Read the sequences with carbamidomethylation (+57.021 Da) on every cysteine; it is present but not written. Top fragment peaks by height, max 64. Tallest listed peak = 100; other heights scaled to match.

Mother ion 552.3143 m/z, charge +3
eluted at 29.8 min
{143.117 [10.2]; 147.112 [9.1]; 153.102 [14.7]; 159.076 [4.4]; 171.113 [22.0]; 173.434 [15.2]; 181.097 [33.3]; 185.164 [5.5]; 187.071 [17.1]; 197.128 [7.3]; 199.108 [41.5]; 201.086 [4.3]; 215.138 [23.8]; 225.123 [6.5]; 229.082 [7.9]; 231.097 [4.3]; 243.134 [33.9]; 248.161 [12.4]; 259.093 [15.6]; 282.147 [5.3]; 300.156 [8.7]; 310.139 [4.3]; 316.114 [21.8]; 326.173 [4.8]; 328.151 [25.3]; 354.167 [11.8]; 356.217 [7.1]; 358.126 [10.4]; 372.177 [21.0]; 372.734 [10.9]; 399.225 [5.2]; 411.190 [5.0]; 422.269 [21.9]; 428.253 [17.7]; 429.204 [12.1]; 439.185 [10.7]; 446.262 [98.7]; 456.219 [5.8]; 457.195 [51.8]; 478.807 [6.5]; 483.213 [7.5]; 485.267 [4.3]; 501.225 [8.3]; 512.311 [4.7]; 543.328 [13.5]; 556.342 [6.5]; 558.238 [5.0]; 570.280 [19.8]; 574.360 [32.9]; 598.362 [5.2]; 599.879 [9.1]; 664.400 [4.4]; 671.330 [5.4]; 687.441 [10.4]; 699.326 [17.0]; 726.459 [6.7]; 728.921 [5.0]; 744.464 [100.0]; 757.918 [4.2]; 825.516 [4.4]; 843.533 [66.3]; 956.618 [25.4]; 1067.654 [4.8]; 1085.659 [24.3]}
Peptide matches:
* [+42.0106]-VGEEIEIVGIKPTTK	fairly high
Elemental formula: C74H127N17O25
Calculated mass: 1653.9189 Da
Explained intensity: 86%
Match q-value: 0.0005
Protein match: Elongation factor Tu (tuf, Q8R603)
Residues: 239-253
Stretches of unproven order: V1-G2, P12-T13
Peak identities: 147.112 y1, 159.076 internal GE-CO, 171.113 a2, 181.097 b2-H2O, 187.071 internal GE, 199.108 b2, 215.138 internal EI-CO, 225.123 internal EI-H2O, 231.097 internal EE-CO, 243.134 internal EI, 248.161 y2, 259.093 internal EE, 300.156 a3, 310.139 b3-H2O, 316.114 internal GEE, 328.151 b3, 354.167 internal EEI-H2O, 356.217 internal IEI, 372.177 internal EEI, 372.734 y7^2+, 399.225 internal EIVG, 422.269 y8^2+, 428.253 y4-H2O, 439.185 b4-H2O, 446.262 y4, 457.195 b4, 478.807 y9^2+, 543.328 y10^2+, 556.342 y5-H2O, 570.280 b5, 574.360 y5, 599.879 y11^2+, 664.400 y12^2+, 671.330 a6, 687.441 y6, 699.326 b6, 726.459 y7-H2O, 728.921 y13^2+, 744.464 y7, 825.516 y8-H2O, 843.533 y8, 956.618 y9, 1067.654 y10-H2O, 1085.659 y10

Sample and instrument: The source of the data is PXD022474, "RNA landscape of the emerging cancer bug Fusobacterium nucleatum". The sample analysed here came from Fusobacterium nucleatum subsp. nucleatum ATCC 23726. Experimental condition: strain: ATCC 23726. Protease used: trypsin. The instrument in this experiment was Orbitrap Fusion; ions were fragmented by HCD.